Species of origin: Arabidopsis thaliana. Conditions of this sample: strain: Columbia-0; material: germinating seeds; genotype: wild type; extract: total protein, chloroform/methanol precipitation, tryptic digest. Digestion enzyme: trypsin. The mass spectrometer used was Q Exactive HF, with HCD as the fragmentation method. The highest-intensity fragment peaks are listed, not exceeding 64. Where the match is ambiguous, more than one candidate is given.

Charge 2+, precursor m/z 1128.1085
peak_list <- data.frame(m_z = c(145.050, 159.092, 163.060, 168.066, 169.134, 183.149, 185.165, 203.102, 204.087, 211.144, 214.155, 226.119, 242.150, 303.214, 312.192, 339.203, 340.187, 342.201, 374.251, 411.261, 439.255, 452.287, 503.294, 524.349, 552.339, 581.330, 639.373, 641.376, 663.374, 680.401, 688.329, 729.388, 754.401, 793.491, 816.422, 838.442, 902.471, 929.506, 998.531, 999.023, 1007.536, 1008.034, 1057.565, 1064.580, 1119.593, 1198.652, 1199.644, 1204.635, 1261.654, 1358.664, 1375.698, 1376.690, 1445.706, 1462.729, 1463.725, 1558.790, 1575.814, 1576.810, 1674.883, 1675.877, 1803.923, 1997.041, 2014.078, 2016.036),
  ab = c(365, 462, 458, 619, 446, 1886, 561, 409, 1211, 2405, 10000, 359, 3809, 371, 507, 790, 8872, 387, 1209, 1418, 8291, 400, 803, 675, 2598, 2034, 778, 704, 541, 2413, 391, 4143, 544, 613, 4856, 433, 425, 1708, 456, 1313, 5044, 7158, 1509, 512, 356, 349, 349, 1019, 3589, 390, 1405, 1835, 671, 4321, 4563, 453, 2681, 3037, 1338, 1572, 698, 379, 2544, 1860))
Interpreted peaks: internal LP-CO = 183.149, internal LP = 211.144, a2+ = 214.155, b2+ = 242.150, y2+ = 303.214, b3+ = 339.203, internal PLE = 340.187, internal LEV = 342.201, y3+ = 374.251, internal PLEV = 439.255, b4+ = 452.287, y4+ = 503.294, internal PLEVI = 552.339, b5+ = 581.330, internal PLEVIS = 639.373, b6+ = 680.401, y6+ = 729.388, b7+ = 793.491, y7+ = 816.422, y16++ = 902.471, y8+ = 929.506, y18-H2O++ = 998.531, y18-NH3++ = 999.023, y18++ = 1007.536, y18++ isotope = 1008.034, y9+ = 1057.565, parent-NH3++ = 1119.593, b11+ = 1198.652, y10+ = 1204.635, y11+ = 1261.654, y12-NH3+ = 1358.664, y12+ = 1375.698, y12+ isotope = 1376.690, y13-NH3+ = 1445.706, y13+ = 1462.729, y13+ isotope = 1463.725, y14-NH3+ = 1558.790, y14+ = 1575.814, y14+ isotope = 1576.810, y15+ = 1674.883, y15+ isotope = 1675.877, y16+ = 1803.923, y18-NH3+ = 1997.041, y18+ = 2014.078
Candidates, best first: {"(+57.02)-ALPLEVISNGFQISPEEARK": 0.55, "another sequence or form": 0.45}
Observed mass: 2254.202 Da